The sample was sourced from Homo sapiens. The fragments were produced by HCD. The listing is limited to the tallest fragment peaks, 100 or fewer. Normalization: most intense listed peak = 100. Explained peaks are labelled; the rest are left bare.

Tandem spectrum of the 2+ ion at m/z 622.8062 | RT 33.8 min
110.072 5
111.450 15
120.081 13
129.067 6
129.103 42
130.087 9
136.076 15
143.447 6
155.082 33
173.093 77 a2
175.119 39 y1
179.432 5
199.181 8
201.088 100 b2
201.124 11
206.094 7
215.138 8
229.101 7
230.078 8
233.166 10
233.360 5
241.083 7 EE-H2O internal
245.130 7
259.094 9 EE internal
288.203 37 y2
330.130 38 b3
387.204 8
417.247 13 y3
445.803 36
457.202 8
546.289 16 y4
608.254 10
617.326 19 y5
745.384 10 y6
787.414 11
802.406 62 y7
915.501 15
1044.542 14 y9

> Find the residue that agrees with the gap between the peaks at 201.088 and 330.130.
A difference of 129.042 is observed; it matches glutamate (E), residue mass 129.043.

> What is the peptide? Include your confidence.
AEELGQAEELR (strong)

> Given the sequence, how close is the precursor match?
The calculated m/z comes out at 622.8095, for an error of -5.3 ppm.

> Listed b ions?
b2 and b3.